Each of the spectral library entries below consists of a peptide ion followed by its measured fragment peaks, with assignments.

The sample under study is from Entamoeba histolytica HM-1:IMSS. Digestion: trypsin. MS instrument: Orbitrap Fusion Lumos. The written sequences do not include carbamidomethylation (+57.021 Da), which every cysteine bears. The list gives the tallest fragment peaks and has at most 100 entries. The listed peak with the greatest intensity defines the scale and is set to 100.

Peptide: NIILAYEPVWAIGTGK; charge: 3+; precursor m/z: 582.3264
155.118	7.5
157.134	6.1 internal LA-CO
159.092	53.5 immonium W
160.905	4.4
163.864	4.7
169.133	60.9 internal PV-CO
170.060	6.6
173.129	5.6
183.113	13.0
185.129	5.3 internal LA
186.124	5.0 y2-H2O
186.350	5.0
197.079	6.5
197.129	17.7 internal PV
199.181	21.4 internal II-CO
200.139	96.7 a2
200.576	5.6
201.124	8.1
204.135	13.2 y2
207.114	15.1 internal AY-CO
215.139	6.7
227.176	20.3 internal II
228.134	68.6 b2
233.166	7.4
235.108	11.3 internal AY
237.124	16.0
244.213	24.4
258.124	10.3 internal WA
258.256	5.1
271.115	11.6
293.113	9.2 internal YE
298.213	16.0 internal ILA
300.201	4.7
305.182	12.8 y3
309.155	4.9
341.218	52.6 b3
343.223	5.5
344.193	6.9 y4-H2O
348.190	7.9 internal LAY
358.192	17.6 y7-NH3 2+
362.203	42.6 y4
366.707	8.5 y7 2+
383.210	9.5 internal PVW
395.203	4.8
412.256	13.9
416.193	6.3
454.246	13.7 internal PVWA
454.302	13.6 b4
462.235	6.0
464.766	13.0 y9 2+
475.289	44.6 y5
477.238	9.8 internal LAYE
508.316	10.1 b5-NH3
525.340	25.6 b5
546.325	50.0 y6
567.331	6.3 internal PVWAI
575.315	7.0
688.404	12.3 b6
714.398	6.8 y7-H2O
732.403	100.0 y7
776.429	6.0
801.415	5.4
817.444	10.1 b7
831.473	10.7 y8
928.523	51.6 y9
1033.615	5.3
1054.317	5.0
1057.573	6.9 y10
1220.624	6.5 y11
1221.669	6.3
1291.674	7.4 y12
1319.944	4.8
1338.012	6.5
Assignment confidence: 0.99

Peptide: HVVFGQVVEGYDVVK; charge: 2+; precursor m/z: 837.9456
164.118	9.9
169.097	6.6
171.149	4.2
175.119	13.4
186.124	5.5
192.113	7.1
197.092	13.6
207.113	4.5
209.140	100.0 a2
214.119	69.8
217.098	3.6
234.124	9.3
235.075	4.1
235.108	3.8
237.135	78.5 b2
244.165	3.3
244.214	6.0
246.157	19.6
246.182	12.1 y2
249.160	4.2
262.118	6.8
278.114	3.2
286.139	3.1 internal VEG
304.130	4.0
316.166	3.7
318.192	37.5 b3-H2O
331.140	3.0
333.156	4.6 internal FGQ
336.120	4.5 internal GYD
336.203	19.8 b3
345.251	4.3 y3
349.118	2.9
361.188	12.5
375.198	12.5
384.219	3.0 b7 2+
403.197	3.0
413.185	3.0
431.194	3.7
432.225	5.9 internal VFGQ
433.748	3.2 b8 2+
455.275	2.8 a4
465.163	5.3 internal EGYD
483.272	4.3 b4
531.292	6.4
538.264	15.1
549.234	4.0
557.320	3.3
564.232	5.5
566.190	3.6
623.341	6.0 y5
630.361	3.4
635.278	3.3
652.305	46.1
663.296	3.6
668.352	10.6 b6
680.357	16.1 y6
762.369	3.7
765.388	48.1
767.419	14.3 b7
775.373	2.9
793.317	2.9
809.404	9.9 y7
848.386	3.5
850.423	3.1
866.488	10.8 b8
878.472	19.9
908.473	13.3 y8
975.492	3.5
992.516	25.0
995.531	6.2 b9
1007.537	8.9 y9
1047.516	2.8
1052.557	5.2 b10
1075.550	13.6
1094.517	3.6
1135.590	3.9 y10
1139.548	6.9
1145.571	3.4
1162.584	26.5
1192.624	19.3 y11
1215.612	3.2 b11
1226.583	15.5
1231.618	3.3
1232.608	3.6
1249.618	26.0
1296.597	3.0
1313.616	22.3 b12-NH3
1330.640	13.5 b12
1339.687	23.6 y12
1396.679	10.0
1429.714	4.1 b13
1430.713	5.3 b13 13C
1438.756	61.0 y13
1460.684	4.7
1461.678	7.2
1522.705	3.0
1537.818	7.0 y14
1538.850	4.5
1585.696	3.3
1586.679	4.1
Assignment confidence: 0.99

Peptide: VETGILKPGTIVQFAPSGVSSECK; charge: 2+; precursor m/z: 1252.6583
229.118	6.7 b2
242.186	13.9 internal LK
244.166	3.7
272.160	12.7 internal TGI
284.197	1.7 internal GIL
288.120	2.1 internal ETG
289.134	2.1 y2-H2O
297.182	2.8
307.144	18.1 y2
330.167	2.9 b3
341.182	2.1 internal PSGV
341.220	1.6 internal IVQ
355.199	2.8
357.251	1.9
369.178	8.3 b4-H2O
369.213	2.1 internal PGTI
371.227	3.1 internal GTIV
373.209	3.0
383.193	4.0
385.244	6.5 internal TGIL
387.188	17.4 b4
401.204	7.9 internal ETGI
418.177	3.0 y3-H2O
428.214	1.5 internal PSGVS
436.186	3.2 y3
454.266	3.1
455.253	2.6
468.282	4.1 internal PGTIV
472.277	19.8 a5
482.262	7.8 b5-H2O
484.315	2.5
486.294	1.7
496.276	3.6
497.311	1.6
500.272	29.2 b5
513.341	2.1
514.287	7.3
523.218	8.7 y4
568.335	3.8
585.361	6.9 a6
595.343	7.8 b6-H2O
596.333	3.7
610.250	20.0 y5
613.356	17.1 b6
644.289	1.6
709.319	2.8 y6
723.441	1.5 b7-H2O
724.441	1.8
741.450	8.2 b7
743.409	2.9
766.339	8.0 y7
796.435	2.5
804.317	1.8
814.442	6.6
838.503	4.0 b8
853.374	3.2 y8
871.504	2.5
882.433	4.2 y17 2+
932.412	4.7 y9-H2O
937.476	2.1 y18-H2O 2+
942.541	6.8
946.482	8.8 y18 2+
950.424	68.7 y9
1003.024	6.0 y19 2+
1021.460	22.9 y10
1088.077	2.8 y21 2+
1091.646	1.9 b11-H2O
1109.661	4.7 b11
1138.598	7.2 y22 2+
1154.615	4.3
1168.529	13.5 y11
1208.727	5.3 b12
1235.146	2.3
1243.656	5.9 p-H2O 2+
1244.152	10.6 p-NH3 2+
1279.565	5.1 y12-NH3
1296.585	9.8 y12
1326.775	1.9
1336.784	4.2 b13
1395.654	10.9 y13
1457.735	2.1
1483.850	7.2 b14
1508.732	4.6 y14
1526.896	2.6 a15
1536.882	1.7 b15-H2O
1537.883	1.7 b15-H2O 13C
1554.887	18.3 b15
1609.786	2.2 y15
1635.767	1.9
1666.809	5.9 y16
1738.974	2.3 b17
1745.849	7.0 y17-H2O
1763.862	100.0 y17
1867.060	1.8 a19
1873.932	1.7 y18-H2O
1891.962	13.1 y18
1895.064	2.7 b19
1896.033	3.6
2005.047	6.3 y19
2198.170	2.4 b22
Assignment confidence: 0.99

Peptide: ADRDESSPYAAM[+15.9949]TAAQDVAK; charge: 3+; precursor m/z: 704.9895
157.097	7.0
167.081	12.0
184.108	5.2
185.092	19.8
194.092	2.8
195.076	8.3
199.108	3.0
202.119	6.6
212.103	17.2
213.087	8.3
218.150	5.6 y2
219.080	3.4
226.155	4.2
230.114	33.7
233.129	7.3
244.166	31.3
244.213	2.7
249.160	4.8
256.165	2.7
261.123	4.1
266.150	9.2
268.129	5.2
270.109	2.7
277.155	5.0
284.160	5.4
295.140	9.9
296.124	5.3
313.151	16.8
317.218	4.9 y3
325.187	10.3
331.161	10.0
332.161	5.0 internal PYA
367.197	3.9
372.151	3.5 b7-H2O 2+
385.208	2.4
386.166	2.7 internal AAQD
397.724	5.3
420.678	11.3 b8-H2O 2+
429.683	12.5 b8 2+
432.247	4.6 y4
462.201	2.8
466.729	3.8 y9-H2O 2+
470.261	30.4
480.209	10.2
497.216	3.6
502.209	2.4 b9-H2O 2+
511.214	7.3 b9 2+
532.735	2.9
537.728	3.1 b10-H2O 2+
539.301	7.0
546.732	8.3 b10 2+
551.283	10.3
560.305	4.9 y5
578.291	3.2
579.282	2.5
580.819	5.2
581.297	5.3
582.251	3.2 b11 2+
587.242	3.3 b5
589.826	2.9
590.327	5.2
596.303	8.9
608.340	3.1
631.340	14.2 y6
673.362	2.4
674.273	2.7 b6
677.360	2.7
677.860	3.0
686.868	3.2
695.372	15.0
695.874	18.4
702.378	17.6 y7
733.309	3.8 a7
743.294	13.0 b7-H2O
761.305	27.6 b7
794.440	100.0
803.425	21.0 y8
834.435	3.2
879.347	2.4
886.461	5.6 y9-CH4SO
889.443	3.1
893.509	8.5
920.482	6.2
932.448	2.7 y9-H2O
950.460	8.0 y9
957.502	6.8 y10-CH4SO
980.540	9.4
993.425	8.1
1003.486	2.5 y10-H2O
1021.400	13.8
1028.530	4.4 y11-CH4SO
1035.459	8.2
1064.458	9.9
1077.593	60.8
1092.443	12.6
1134.534	2.4
1135.489	3.9
1146.584	5.4
1163.494	10.5 b11
1178.640	13.5
Assignment confidence: 0.99